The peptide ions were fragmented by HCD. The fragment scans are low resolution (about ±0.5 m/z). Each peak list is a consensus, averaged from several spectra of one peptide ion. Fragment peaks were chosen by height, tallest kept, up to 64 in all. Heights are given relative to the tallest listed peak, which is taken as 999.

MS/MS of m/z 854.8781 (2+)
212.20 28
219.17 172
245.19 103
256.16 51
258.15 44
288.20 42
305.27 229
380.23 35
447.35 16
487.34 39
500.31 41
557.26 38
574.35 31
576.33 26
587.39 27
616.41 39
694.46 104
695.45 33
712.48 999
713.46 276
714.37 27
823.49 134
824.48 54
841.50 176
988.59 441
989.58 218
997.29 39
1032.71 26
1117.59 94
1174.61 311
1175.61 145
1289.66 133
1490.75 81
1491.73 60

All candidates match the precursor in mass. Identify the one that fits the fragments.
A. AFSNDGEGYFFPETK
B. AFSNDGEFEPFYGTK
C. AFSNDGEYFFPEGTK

B, sequence AFSNDGEFEPFYGTK. How many b and y ions match? 7 for A, 11 for B and 8 for C.

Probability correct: 99%
Matched peaks:
- b(2), 219.17
- y(3), 305.27
- b(6)-H2O, 574.35
- y(6)-H2O, 694.46
- y(6), 712.48
- y(6) isotope, 713.46
- y(7)-H2O, 823.49
- y(7), 841.50
- y(8), 988.59
- y(8) isotope, 989.58
- y(9), 1117.59
- y(10), 1174.61
- y(10) isotope, 1175.61
- y(11), 1289.66
- y(13), 1490.75
- y(13) isotope, 1491.73